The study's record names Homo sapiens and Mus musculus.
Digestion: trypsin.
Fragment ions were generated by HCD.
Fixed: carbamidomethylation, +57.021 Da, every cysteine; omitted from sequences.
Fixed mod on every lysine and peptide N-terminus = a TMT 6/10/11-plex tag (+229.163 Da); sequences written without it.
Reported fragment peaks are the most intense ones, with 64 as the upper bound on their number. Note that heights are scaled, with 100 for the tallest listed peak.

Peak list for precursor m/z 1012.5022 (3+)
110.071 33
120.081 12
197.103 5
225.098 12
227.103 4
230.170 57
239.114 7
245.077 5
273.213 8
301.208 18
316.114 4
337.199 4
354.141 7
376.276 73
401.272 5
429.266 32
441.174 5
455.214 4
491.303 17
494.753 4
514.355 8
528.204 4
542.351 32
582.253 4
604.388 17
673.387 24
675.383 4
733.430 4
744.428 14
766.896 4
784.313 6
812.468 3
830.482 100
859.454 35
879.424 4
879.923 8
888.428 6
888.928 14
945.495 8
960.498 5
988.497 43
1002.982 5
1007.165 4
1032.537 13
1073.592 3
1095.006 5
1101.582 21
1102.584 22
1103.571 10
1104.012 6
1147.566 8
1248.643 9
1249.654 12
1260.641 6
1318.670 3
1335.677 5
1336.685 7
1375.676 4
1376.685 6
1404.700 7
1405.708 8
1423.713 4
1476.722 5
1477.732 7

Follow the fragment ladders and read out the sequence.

The precursor sits at m/z 1012.5022 with charge 3+, so the neutral mass is 3034.485 Da.

y series, C-terminal residue first, counted from water plus a proton (19.018):
y1 376.276: +357.258 = K(+229.16)
y2 491.303: +115.027 = D
y3 604.388: +113.085 = L/I
y4 733.430: +129.042 = E
y5 830.482: +97.052 = P
y7 1032.537: +202.055 = possibly D + S (order not shown)
y8 1147.566: +115.029 = D
y10 1375.676: +228.110 = possibly D + L/I, or E + V, or M + P (order not shown)
y11 1476.722: +101.046 = T
End of the y ladder to MH+: 1558.77 = unidentified residues

b ions: N-terminus first, starting mass one proton (1.007):
b1 301.208: +300.201 = A with the terminal +229.16
b2 429.266: +128.058 = Q
b3 542.351: +113.085 = L/I
b4 673.387: +131.036 = M
b5 744.428: +71.041 = A
b6 859.454: +115.026 = D
b7 988.497: +129.043 = E
b8 1101.582: +113.085 = L/I
b9 1248.643: +147.061 = F
b10 1335.677: +87.034 = S

The complement of y 1476.722 lies 224.10 from b 1335.677: possibly H + S (order not shown)

From these steps alone: AQLMADELFS<gap 224.10>T<gap 228.110>D<gap 202.055>PELDK. Mass does not tell L from I, so L stands for either.

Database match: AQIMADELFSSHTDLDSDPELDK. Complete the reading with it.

224.10: SH, 224.091 by calculation
228.110: DL, 228.111 by calculation
202.055: SD, 202.059 by calculation
Whole peptide: calculated 3034.485 Da, measured 3034.485.

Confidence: very strong
Peak assignments:
m/z 376.276: y1+ +K
m/z 491.303: y2+ +D
m/z 604.388: y3+ +L
m/z 733.430: y4+ +E
m/z 830.482: y5+ +P
m/z 1032.537: y7+ +SD
m/z 1147.566: y8+ +D
m/z 1375.676: y10+ +DL
m/z 1476.722: y11+ +T
m/z 301.208: b1+ +A
m/z 429.266: b2+ +Q
m/z 542.351: b3+ +I
m/z 673.387: b4+ +M
m/z 744.428: b5+ +A
m/z 859.454: b6+ +D
m/z 988.497: b7+ +E
m/z 1101.582: b8+ +L
m/z 1248.643: b9+ +F
m/z 1335.677: b10+ +S
m/z 888.428: b14++
m/z 812.468: y5-H2O+
m/z 1404.700: b11-H2O+
m/z 879.424: b14-H2O++
m/z 1095.006: b18-NH3++
m/z 273.213: a1+
m/z 401.272: a2+
m/z 514.355: a3+
m/z 960.498: a7+
m/z 1073.592: a8+
m/z 197.103: SH-CO internal
m/z 225.098: SH internal
m/z 227.103: PE internal
m/z 239.114: HT internal
m/z 245.077: DE internal
m/z 316.114: ADE internal
m/z 354.141: HTD internal
m/z 441.174: SHTD internal
m/z 455.214: DPEL internal
m/z 110.071: immonium H
m/z 120.081: immonium F
m/z 230.170: intact tag
m/z 879.923: b14-H2O++ isotope
m/z 1102.584: b8+ isotope
m/z 1249.654: b9+ isotope
m/z 1336.685: b10+ isotope
m/z 1376.685: y10+ isotope
m/z 1405.708: b11-H2O+ isotope
m/z 1477.732: y11+ isotope